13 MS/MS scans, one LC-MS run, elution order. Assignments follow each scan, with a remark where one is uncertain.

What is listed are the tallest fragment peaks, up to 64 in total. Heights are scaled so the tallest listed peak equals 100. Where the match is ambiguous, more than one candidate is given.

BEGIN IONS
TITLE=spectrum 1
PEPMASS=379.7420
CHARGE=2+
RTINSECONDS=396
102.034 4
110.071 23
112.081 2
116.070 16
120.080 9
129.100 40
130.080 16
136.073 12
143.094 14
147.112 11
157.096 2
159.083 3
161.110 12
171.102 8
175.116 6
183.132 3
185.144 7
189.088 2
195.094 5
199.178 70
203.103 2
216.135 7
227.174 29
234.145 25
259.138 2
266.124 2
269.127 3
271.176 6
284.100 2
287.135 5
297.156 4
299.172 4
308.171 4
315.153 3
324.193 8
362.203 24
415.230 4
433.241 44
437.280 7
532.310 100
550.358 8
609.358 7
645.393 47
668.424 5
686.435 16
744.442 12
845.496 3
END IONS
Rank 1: ILVAGASK (0.95)
Marked peaks: 147.112 y1; 199.178 a2; 216.135 y2-H2O; 227.174 b2; 234.145 y2; 287.135 internal AGAS; 299.172 internal VAGA; 362.203 y4; 415.230 y5-H2O; 433.241 y5; 532.310 y6; 645.393 y7

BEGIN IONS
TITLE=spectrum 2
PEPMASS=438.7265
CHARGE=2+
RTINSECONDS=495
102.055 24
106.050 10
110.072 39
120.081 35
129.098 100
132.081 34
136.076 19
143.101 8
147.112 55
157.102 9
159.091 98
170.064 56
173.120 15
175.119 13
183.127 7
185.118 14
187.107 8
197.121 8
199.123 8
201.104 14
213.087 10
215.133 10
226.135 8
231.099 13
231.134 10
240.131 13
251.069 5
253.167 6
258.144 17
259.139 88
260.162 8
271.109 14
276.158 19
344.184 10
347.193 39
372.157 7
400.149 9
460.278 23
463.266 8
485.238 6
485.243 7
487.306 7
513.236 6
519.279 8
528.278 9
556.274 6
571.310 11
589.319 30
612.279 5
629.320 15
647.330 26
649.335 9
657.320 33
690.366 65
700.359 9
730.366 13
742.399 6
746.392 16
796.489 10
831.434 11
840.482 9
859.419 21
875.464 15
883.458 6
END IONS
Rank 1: WTEIAEK (0.98)
Marked peaks: 102.055 imm E; 147.112 y1; 159.091 imm W; 258.144 y2-H2O; 276.158 y2; 344.184 internal TEI; 347.193 y3; 460.278 y4; 571.310 y5-H2O; 589.319 y5; 690.366 y6

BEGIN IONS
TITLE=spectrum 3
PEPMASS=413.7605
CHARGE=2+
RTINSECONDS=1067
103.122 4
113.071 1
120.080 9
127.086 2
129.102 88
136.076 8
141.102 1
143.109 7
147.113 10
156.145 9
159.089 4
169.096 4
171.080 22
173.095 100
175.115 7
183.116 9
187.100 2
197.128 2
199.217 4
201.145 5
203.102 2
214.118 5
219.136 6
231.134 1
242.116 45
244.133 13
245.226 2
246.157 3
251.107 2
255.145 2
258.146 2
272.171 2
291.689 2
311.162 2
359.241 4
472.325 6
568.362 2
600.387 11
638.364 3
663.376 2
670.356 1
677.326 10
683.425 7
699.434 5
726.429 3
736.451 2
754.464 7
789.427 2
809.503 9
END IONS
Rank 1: KPELLAR (0.70)
Marked peaks: 175.115 y1; 246.157 y2; 359.241 y3; 472.325 y4

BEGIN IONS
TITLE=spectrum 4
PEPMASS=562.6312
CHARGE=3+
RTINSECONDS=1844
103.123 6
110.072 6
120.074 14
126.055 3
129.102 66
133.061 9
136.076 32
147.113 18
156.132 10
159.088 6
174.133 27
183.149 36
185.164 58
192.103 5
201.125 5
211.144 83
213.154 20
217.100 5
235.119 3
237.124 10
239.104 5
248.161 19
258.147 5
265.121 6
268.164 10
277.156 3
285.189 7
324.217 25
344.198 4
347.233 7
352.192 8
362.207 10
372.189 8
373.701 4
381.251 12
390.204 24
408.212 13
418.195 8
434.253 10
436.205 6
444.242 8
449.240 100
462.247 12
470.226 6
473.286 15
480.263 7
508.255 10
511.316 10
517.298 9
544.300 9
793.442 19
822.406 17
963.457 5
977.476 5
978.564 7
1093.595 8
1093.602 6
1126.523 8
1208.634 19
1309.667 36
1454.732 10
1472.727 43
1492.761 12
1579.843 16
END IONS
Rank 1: no reliable match

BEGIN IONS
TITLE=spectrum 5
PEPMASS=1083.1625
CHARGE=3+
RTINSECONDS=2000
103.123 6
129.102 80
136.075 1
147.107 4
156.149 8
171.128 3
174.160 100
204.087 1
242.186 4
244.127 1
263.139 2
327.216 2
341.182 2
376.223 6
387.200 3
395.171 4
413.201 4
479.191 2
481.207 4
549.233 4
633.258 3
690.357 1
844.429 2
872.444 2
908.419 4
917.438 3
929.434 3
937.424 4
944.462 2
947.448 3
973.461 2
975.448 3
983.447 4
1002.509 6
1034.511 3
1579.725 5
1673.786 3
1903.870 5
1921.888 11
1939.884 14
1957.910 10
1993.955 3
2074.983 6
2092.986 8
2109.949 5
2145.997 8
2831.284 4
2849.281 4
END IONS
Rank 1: none found

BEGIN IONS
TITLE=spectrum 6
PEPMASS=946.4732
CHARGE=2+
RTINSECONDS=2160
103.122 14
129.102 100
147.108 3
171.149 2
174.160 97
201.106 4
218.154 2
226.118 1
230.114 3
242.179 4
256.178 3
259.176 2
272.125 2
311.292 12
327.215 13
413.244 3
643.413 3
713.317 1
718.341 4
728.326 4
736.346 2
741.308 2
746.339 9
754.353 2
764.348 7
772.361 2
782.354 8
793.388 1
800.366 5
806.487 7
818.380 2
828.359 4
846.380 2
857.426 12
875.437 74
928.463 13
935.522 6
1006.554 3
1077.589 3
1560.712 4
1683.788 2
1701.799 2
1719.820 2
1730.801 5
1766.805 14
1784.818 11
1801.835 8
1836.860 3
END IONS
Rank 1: none found

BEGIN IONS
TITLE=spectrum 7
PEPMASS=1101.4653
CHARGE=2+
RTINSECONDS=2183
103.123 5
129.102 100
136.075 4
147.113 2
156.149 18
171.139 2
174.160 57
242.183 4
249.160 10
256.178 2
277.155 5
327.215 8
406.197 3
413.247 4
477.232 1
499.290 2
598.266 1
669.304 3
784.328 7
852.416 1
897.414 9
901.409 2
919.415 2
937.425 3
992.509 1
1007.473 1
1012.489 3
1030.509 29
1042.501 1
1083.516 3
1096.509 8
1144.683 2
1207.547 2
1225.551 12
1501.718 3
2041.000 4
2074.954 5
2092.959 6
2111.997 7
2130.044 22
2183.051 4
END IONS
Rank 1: none found

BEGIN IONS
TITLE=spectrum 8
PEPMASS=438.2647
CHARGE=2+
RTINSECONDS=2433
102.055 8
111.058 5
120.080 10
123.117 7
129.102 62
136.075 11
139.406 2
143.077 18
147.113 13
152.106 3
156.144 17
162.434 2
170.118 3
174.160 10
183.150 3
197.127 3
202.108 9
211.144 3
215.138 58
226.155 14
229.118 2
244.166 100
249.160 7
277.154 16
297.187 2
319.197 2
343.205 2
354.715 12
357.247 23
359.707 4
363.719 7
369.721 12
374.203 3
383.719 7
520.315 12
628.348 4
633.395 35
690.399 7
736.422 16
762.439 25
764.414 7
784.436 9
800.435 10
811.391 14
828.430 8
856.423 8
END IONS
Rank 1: LELYLPK (0.98)
Marked peaks: 102.055 imm E; 129.102 y1-H2O; 136.075 imm Y; 147.113 y1; 183.150 internal LP-CO; 211.144 internal LP; 215.138 a2; 226.155 y2-H2O; 244.166 y2; 249.160 internal LY-CO; 277.154 internal LY; 357.247 y3; 520.315 y4; 633.395 y5; 762.439 y6

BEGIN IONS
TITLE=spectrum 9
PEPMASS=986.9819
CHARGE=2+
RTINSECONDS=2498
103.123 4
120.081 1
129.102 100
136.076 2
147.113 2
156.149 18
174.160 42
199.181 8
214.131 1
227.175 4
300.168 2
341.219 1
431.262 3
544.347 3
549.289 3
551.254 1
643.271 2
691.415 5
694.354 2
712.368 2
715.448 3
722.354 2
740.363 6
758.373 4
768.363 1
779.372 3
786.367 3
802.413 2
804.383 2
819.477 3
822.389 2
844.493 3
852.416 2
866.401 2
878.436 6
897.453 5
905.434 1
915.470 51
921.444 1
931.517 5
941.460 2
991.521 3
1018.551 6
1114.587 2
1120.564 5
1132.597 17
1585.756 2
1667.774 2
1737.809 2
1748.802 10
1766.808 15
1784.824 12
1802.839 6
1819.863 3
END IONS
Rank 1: none found

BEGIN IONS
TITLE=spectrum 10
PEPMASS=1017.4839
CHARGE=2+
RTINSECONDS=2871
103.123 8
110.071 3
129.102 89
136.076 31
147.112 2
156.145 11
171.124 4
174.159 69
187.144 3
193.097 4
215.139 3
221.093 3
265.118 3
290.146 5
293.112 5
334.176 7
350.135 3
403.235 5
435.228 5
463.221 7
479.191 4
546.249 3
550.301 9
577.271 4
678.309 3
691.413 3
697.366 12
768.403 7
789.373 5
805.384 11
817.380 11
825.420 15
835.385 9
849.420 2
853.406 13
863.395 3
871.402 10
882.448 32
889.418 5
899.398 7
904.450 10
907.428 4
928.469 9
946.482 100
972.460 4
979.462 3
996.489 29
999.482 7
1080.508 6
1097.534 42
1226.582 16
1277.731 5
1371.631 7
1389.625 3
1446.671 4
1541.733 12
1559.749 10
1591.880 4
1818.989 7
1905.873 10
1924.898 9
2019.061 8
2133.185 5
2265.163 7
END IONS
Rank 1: not identified

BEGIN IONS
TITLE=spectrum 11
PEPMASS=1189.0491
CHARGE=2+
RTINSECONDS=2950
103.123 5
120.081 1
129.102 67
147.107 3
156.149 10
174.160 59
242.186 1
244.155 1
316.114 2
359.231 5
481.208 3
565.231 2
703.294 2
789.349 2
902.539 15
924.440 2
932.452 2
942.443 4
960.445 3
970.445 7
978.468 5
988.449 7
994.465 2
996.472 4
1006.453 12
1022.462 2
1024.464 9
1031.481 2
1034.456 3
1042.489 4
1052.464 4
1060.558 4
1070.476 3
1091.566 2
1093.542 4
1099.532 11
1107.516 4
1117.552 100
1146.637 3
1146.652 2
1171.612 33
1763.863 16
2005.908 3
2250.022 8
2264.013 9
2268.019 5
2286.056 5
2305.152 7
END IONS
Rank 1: no confident match

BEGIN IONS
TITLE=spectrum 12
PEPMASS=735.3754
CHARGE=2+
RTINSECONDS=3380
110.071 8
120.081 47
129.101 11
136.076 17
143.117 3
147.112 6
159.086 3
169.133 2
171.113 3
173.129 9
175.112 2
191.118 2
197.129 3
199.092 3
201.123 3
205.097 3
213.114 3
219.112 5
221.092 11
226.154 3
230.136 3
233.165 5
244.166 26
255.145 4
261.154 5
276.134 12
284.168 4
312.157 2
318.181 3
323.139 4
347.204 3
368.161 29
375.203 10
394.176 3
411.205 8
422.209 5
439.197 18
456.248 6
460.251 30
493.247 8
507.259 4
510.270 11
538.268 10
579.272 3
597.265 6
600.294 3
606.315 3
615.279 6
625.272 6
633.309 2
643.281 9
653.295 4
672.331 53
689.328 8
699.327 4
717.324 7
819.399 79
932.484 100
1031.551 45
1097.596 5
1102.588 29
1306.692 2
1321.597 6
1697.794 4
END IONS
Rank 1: YGFAVIFPDTSPR (0.99)
Marked peaks: 120.081 imm F; 136.076 imm Y; 143.117 internal AV-CO; 171.113 internal AV; 191.118 internal FA-CO; 205.097 internal GF; 219.112 internal FA; 221.092 b2; 255.145 y2-NH3; 276.134 internal GFA; 318.181 internal FAV; 368.161 b3; 375.203 internal GFAV; 411.205 a4; 439.197 b4; 460.251 y4; 510.270 a5; 538.268 b5; 672.331 y6; 819.399 y7; 932.484 y8; 1031.551 y9; 1102.588 y10

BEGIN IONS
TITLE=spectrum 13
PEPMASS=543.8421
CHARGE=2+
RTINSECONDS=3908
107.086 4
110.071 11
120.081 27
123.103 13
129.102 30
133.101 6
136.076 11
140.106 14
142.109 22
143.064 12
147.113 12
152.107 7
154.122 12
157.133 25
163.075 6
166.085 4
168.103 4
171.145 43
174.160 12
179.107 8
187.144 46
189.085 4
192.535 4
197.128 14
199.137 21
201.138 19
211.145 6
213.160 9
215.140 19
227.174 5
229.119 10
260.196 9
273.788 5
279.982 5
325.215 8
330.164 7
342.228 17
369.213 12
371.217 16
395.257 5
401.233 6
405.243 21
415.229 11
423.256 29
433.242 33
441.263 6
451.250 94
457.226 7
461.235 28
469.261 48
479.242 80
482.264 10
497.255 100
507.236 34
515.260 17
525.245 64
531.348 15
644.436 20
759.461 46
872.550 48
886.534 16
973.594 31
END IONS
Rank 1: ITLDIASLIK (0.98)
Marked peaks: 129.102 y1-H2O; 147.113 y1; 187.144 a2; 197.128 b2-H2O; 215.140 b2; 260.196 y2; 330.164 internal TLD; 531.348 y5; 644.436 y6; 759.461 y7; 872.550 y8; 973.594 y9

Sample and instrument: For digestion, trypsin was used.